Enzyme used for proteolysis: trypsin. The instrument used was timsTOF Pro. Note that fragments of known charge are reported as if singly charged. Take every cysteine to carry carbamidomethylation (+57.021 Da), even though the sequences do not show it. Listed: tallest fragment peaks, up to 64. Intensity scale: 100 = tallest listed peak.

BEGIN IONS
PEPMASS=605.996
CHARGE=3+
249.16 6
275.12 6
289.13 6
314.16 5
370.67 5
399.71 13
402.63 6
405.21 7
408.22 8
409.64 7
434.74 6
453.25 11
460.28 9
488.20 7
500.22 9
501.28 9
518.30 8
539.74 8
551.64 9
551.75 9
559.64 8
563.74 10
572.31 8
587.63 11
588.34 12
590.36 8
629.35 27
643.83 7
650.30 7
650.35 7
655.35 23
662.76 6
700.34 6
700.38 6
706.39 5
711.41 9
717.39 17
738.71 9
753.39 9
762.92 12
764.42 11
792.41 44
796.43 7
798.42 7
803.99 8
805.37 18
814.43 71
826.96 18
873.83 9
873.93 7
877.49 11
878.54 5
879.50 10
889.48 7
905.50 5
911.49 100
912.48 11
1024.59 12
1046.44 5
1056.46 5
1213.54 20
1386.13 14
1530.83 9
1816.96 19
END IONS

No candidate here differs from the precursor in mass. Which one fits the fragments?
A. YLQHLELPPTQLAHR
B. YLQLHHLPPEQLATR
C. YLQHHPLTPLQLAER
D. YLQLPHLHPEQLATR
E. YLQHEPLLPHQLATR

Choice B, YLQLHHLPPEQLATR.

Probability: 99%
Peaks accounted for: 249.16: a2; 405.21: b3; 453.25: b7^2; 460.28: y4; 518.30: b4; 572.31: y10-H2O^2; 588.34: y5; 655.35: b5; 706.39: y12^2; 717.39: y6; 764.42: a6; 792.41: b6; 796.43: y7-H2O; 814.43: y7; 826.96: y14^2; 905.50: b7; 911.49: y8; 1024.59: y9